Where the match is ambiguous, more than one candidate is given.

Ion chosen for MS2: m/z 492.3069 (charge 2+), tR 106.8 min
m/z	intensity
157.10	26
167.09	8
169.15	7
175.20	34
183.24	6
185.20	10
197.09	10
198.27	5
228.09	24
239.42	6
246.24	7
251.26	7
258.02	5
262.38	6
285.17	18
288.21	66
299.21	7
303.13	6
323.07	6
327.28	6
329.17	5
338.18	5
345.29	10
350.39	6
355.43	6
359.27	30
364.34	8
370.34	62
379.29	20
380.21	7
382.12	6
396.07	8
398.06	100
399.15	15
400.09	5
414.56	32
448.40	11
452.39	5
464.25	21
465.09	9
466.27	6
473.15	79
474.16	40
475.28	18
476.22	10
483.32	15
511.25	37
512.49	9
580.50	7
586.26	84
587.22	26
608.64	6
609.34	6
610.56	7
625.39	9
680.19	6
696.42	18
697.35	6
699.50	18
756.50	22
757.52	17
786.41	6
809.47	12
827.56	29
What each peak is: 175.20 = y1 +R, 288.21 = y2 +I, 359.27 = y3 +A, 473.15 = y4 +N, 586.26 = y5 +I, 699.50 = y6 +L, 350.39 = y6²⁺, 756.50 = y7 +G, 827.56 = y8 +A, 414.56 = y8²⁺, 157.10 = b2 +GV, 228.09 = b3 +A, 285.17 = b4 +G, 511.25 = b6 +LI, 625.39 = b7 +N, 696.42 = b8 +A, 809.47 = b9 +I, 587.22 = y5 13C, 697.35 = b8 13C
Suggested sequence: GVAGLINAIR (0.99)
Precursor error: +7.0 ppm; Intensity explained: 51%; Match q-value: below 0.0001; Protein match: Protein MalY (malY, P23256); Location: 378-387; Taxon: Escherichia coli; Observed mass: 982.599 Da; Stretches of unproven order: G1-V2

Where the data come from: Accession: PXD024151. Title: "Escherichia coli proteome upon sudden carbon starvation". Sample origin: Escherichia coli. The study compares the proteome of Escherichia coli in exponential growth in LB with cells that were suddenly shifted to carbon-free M9 salts for 4 hours. Each condition has two biological replicates, analysed label-free. Sample details: material: cells. Protein digestion was performed with trypsin. Fragmentation: CID; instrument: LTQ Orbitrap Elite. Low-resolution MS/MS; allow 0.5 m/z on fragment masses.